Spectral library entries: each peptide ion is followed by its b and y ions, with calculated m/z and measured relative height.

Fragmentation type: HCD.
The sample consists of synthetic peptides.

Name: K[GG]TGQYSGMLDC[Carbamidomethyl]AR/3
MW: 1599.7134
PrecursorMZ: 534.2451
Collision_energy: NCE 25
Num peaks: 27
175.119 30 y1
246.156 30 y2
261.110 20 y4(2+)
317.652 210 y5(2+)
344.193 20 b2
346.672 20 b5(2+)
383.173 90 y6(2+)
390.188 100 b6(2+)
406.187 210 y3
411.683 20 y7(2+)
418.698 60 b7(2+)
455.199 40 y8(2+)
484.219 50 b8(2+)
521.214 999 y4
529.273 250 b4
536.731 20 y9(2+)
540.761 10 b9(2+)
598.274 20 b10(2+)
634.298 969 y5
692.336 220 b5
765.338 180 y6
779.368 80 b6
822.360 500 y7
836.390 450 b7
909.392 130 y8
967.430 260 b8
1072.455 10 y9

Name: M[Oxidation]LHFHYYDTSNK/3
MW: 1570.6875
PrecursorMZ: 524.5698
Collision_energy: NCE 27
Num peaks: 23
147.113 155 y1
261.127 131 b2
261.156 119 y2
341.660 392 b5(2+)
348.188 119 y3
398.186 143 b3
423.192 333 b6(2+)
445.698 178 y7(2+)
449.235 392 y4
504.723 131 b7(2+)
514.228 166 y8(2+)
545.254 107 b4
562.237 476 b8(2+)
564.262 773 y5
587.762 440 y9(2+)
612.761 166 b9(2+)
656.291 999 y10(2+)
682.313 654 b5
712.833 214 y11(2+)
727.326 939 y6
845.376 155 b6
890.389 404 y7
1027.448 131 y8

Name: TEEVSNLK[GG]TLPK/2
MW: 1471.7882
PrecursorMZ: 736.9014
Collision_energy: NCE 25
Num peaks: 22
147.113 30 y1
231.098 460 b2
244.166 589 y2
357.250 110 y3
360.140 619 b3
458.297 180 y4
459.209 220 b4
507.801 50 y8(2+)
546.241 50 b5
557.335 40 y9(2+)
621.856 230 y10(2+)
660.284 30 b6
686.378 70 y11(2+)
700.435 270 y5
773.368 100 b7
813.519 140 y6
927.562 240 y7
1014.594 999 y8
1113.663 390 y9
1116.553 40 b9
1229.637 200 b10
1242.705 300 y10

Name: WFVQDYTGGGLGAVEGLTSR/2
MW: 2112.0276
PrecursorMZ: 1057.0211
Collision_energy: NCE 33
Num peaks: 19
175.119 224 y1
334.155 745 b2
363.199 239 y3
433.223 134 b3
533.304 537 y5
561.282 119 b4
662.347 298 y6
676.309 134 b5
761.415 89 y7
832.452 75 y8
889.474 611 y9
1002.558 119 y10
1059.579 253 y11
1116.601 403 y12
1173.622 999 y13
1274.670 835 y14
1437.733 403 y15
1552.760 268 y16
1680.819 89 y17

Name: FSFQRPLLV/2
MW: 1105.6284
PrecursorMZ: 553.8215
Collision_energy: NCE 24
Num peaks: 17
118.086 110 y1
231.170 210 y2
235.108 300 b2
382.176 20 b3
436.771 270 y7(2+)
438.740 160 b7(2+)
441.307 170 y4
480.287 50 y8(2+)
495.282 999 b8(2+)
510.235 50 b4
597.408 210 y5
666.336 220 b5
725.467 250 y6
872.535 430 y7
876.473 310 b7
959.567 210 y8
989.557 160 b8

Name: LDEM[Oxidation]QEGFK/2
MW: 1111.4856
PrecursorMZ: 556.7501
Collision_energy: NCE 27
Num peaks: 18
147.113 200 y1
229.118 599 b2
294.181 80 y2
351.203 350 y3
358.161 120 b3
378.173 30 y6(2+)
442.695 210 y7(2+)
480.245 180 y4
500.208 150 y8(2+)
505.196 70 b4
608.304 240 y5
633.255 30 b5
755.339 350 y6
762.297 30 b6
819.319 20 b7
884.382 729 y7
966.387 20 b8
999.409 999 y8

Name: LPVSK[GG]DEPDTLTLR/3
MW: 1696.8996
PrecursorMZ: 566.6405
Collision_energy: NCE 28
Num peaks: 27
175.119 90 y1
211.144 210 b2
288.203 80 y2
310.213 70 b3
377.708 30 b6(2+)
389.251 549 y3
397.245 40 b4
408.235 999 y7(2+)
442.230 110 b7(2+)
490.756 50 b8(2+)
502.335 400 y4
548.269 90 b9(2+)
598.793 80 b10(2+)
603.382 609 y5
639.382 30 b5
651.338 80 y10(2+)
694.854 370 y11(2+)
718.409 460 y6
744.389 330 y12(2+)
754.409 90 b6
792.915 689 y13(2+)
815.462 879 y7
883.452 460 b7
944.505 90 y8
1059.532 120 y9
1095.532 40 b9
1196.579 30 b10

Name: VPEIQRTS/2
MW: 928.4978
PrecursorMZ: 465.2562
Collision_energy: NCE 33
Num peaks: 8
197.128 60 b2
326.171 30 b3
363.199 100 y3
415.722 999 y7(2+)
491.257 220 y4
604.341 569 y5
733.384 679 y6
830.437 340 y7

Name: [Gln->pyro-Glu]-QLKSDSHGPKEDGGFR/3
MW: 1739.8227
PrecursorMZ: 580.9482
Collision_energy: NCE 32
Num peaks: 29
175.119 120 y1
225.123 30 b2
353.218 20 b3
390.188 90 b7(2+)
404.701 40 y7(2+)
418.698 100 b8(2+)
436.230 599 y4
440.250 80 b4
453.227 160 y8(2+)
481.738 420 y9(2+)
531.272 160 b10(2+)
550.268 160 y10(2+)
551.257 370 y5
555.277 170 b5
593.784 410 y11(2+)
595.794 70 b11(2+)
642.309 70 b6
651.297 230 y12(2+)
653.307 230 b12(2+)
680.300 280 y6
681.818 20 b13(2+)
694.813 999 y13(2+)
710.329 20 b14(2+)
758.861 120 y14(2+)
779.368 150 b7
808.395 70 y7
836.390 100 b8
905.448 140 y8
962.469 180 y9

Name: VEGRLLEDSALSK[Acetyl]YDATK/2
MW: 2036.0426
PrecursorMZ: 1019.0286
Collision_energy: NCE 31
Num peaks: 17
147.113 559 y1
248.160 579 y2
319.198 609 y3
434.225 500 y4
442.241 100 b4
597.288 519 y5
767.393 120 y6
854.425 400 y7
904.973 549 y16(2+)
912.479 999 b8
967.509 100 y8
1070.548 470 b10
1125.579 370 y10
1183.632 679 b11
1270.664 589 b12
1440.769 400 b13
1718.859 659 b15